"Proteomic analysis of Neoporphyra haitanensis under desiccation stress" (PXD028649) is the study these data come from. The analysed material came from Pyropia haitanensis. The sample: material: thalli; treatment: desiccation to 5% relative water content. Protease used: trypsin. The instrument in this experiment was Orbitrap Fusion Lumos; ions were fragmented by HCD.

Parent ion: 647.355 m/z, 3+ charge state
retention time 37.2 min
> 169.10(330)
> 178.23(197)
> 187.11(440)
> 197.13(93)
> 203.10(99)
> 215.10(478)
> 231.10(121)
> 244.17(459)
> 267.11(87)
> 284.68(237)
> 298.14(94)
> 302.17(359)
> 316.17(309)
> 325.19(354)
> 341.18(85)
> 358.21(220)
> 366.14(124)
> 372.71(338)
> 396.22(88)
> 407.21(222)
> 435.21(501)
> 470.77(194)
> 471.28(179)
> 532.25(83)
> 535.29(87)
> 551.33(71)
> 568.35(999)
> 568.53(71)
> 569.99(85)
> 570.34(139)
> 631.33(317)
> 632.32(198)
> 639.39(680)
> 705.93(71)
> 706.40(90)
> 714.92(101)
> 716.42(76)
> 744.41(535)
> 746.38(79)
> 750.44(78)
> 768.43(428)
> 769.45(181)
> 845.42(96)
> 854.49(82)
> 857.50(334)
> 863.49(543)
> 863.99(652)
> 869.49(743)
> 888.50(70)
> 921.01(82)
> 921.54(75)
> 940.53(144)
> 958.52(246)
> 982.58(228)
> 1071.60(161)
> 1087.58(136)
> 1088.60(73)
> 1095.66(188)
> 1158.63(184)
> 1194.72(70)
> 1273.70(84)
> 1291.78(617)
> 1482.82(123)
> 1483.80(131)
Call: VDPAEHPVLLTEAPLNPK [high, 99%]
Molecular formula: C88H142N22O27
Calculated mass: 1939.0415 Da
Bond coverage: 13 of 17
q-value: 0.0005
Stretches of unproven order: P3-E5, P14-L15, P17-K18
Peak identities: 187.11 [a2+], 215.10 [b2+], 231.10 [TE internal], 244.17 [y2+], 284.68 [y5++], 325.19 [PLN internal], 341.18 [y3-NH3+], 358.21 [y3+], 435.21 [PAEH internal], 551.33 [y5-NH3+], 568.35 [y5+], 631.33 [PAEHPV internal], 639.39 [y6+], 706.40 [y13-NH3++], 714.92 [y13++], 768.43 [y7+], 845.42 [b8+], 854.49 [y16-H2O++], 863.49 [y16++], 863.99 [y16++ isotope], 869.49 [y8+], 921.01 [y17++], 958.52 [b9+], 982.58 [y9+], 1071.60 [b10+], 1095.66 [y10+], 1194.72 [y11+], 1291.78 [y12+]